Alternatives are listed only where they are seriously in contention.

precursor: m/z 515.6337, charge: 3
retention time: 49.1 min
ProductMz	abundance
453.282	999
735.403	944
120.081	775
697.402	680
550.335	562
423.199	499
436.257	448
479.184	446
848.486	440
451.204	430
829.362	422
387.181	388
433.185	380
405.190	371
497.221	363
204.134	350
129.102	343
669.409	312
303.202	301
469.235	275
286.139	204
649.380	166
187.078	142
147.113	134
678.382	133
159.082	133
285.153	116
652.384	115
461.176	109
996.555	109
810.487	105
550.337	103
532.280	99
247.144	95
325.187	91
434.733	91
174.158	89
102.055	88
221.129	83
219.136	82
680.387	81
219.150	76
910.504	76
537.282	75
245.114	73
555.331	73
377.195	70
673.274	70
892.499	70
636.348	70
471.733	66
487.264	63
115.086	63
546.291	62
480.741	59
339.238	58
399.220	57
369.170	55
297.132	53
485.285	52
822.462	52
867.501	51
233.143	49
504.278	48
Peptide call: KPLNPFLGEVFVGK
Chance of being right: 99%
Modifications: none
Chemical formula: C75H117N17O18
Calculated mass: 1543.8762 Da
Error: +2.0 ppm
Intensity explained: 54%
Cleavages seen: 10 of 13
Fragment annotation: b4+ 453.282, y7+ 735.403, F immonium 120.081, b6+ 697.402, b5+ 550.335, b4-NH3+ 436.257, y8+ 848.486, y2+ 204.134, y1-H2O+ 129.102, a6+ 669.409, y3+ 303.202, internal GEV 286.139, y1+ 147.113, y6+ 678.382, b9+ 996.555, b7+ 810.487, internal VF 247.144, internal PLN 325.187, E immonium 102.055, internal VF-CO 219.150, b3+ 339.238, internal LGEV 399.220, b8+ 867.501

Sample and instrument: The peptides result from digestion with trypsin.